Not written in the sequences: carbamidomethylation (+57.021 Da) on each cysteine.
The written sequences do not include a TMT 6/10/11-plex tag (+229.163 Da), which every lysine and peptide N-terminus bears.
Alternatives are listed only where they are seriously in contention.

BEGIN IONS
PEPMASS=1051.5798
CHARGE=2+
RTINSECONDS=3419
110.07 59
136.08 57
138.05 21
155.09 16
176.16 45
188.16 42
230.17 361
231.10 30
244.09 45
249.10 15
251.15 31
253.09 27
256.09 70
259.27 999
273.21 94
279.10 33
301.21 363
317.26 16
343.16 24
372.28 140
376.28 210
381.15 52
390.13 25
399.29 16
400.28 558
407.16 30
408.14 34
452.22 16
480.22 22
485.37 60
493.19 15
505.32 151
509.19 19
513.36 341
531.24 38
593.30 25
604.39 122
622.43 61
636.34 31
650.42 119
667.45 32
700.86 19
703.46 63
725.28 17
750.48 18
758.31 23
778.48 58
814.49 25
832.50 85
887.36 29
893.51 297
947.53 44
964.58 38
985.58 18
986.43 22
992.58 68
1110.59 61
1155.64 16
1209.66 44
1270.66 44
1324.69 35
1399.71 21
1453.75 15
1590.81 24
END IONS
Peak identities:
376.28	y1 +K
505.32	y2 +E
604.39	y3 +V
703.46	y4 +V
832.50	y5 +E
947.53	y6 +D
1110.59	y7 +Y
1209.66	y8 +V
1324.69	y9 +D
301.21	b1 +A
400.28	b2 +V
513.36	b3 +I
650.42	b4 +H
778.48	b5 +Q
893.51	b6 +D
992.58	b7 +V
1155.64	b8 +Y
1270.66	b9 +D
1399.71	b10 +E
814.49	y5-H2O
273.21	a1
372.28	a2
485.37	a3
622.43	a4
750.48	a5
964.58	a7
244.09	int(QD)
251.15	int(IH)
279.10	int(YD)
343.16	int(QDV)
381.15	int(HQD)
390.13	int(YDE-H2O)
408.14	int(YDE)
480.22	int(HQDV)
493.19	int(DVYD)
110.07	imm(H)
136.08	imm(Y)
230.17	whole tag
Putative peptide: AVIHQDVYDEVVEK
ID confidence: 99%
PTMs: only the fixed ones
Formula: C89[13C]8H154N20[15N]2O29
Monoisotopic mass: 2101.1461 Da
Backbone bonds with an ion: 13 of 13
Source protein: 1-pyrroline-5-carboxylate dehydrogenase (rocA, P39634)
Position in protein: 326-339
Protein's organism: Bacillus subtilis
Residues the ladder does not order: none

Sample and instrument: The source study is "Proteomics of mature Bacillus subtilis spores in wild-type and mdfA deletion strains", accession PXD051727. The sample derives from Bacillus subtilis PY79. Conditions of this sample: strain: PY79; material: mature spores; extract: high pH reversed-phase peptide fraction; fraction: 1. Proteins were proteolysed with trypsin. Acquired on Orbitrap Fusion.